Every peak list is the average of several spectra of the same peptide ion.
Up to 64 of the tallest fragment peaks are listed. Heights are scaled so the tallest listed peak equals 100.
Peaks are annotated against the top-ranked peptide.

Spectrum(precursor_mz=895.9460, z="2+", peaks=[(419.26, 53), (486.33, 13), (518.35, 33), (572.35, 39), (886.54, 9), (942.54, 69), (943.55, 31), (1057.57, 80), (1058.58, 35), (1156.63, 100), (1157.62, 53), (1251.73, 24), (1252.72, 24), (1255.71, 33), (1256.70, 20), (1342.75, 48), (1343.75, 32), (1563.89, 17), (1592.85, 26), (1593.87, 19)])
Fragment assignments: 572.35 y4, 942.54 y8, 1057.57 y9, 1156.63 y10, 1255.71 y11, 1342.75 y12, 1592.85 y14, 518.35 b5-H2O, 886.54 parent-H2O++, 943.55 y8 isotope, 1058.58 y9 isotope, 1157.62 y10 isotope, 1256.70 y11 isotope, 1343.75 y12 isotope, 1593.87 y14 isotope
Candidate sequences:
1. VVSYSVVDGELADFYK 0.90
Mods: none
Formula: C83H123N17O27
Monoisotopic mass: 1789.8774 Da
Bond coverage: 7 of 15

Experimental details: The specimen is from Zea mays. Fragmentation by HCD. Fragment masses are of low resolution, good to about 0.5 m/z.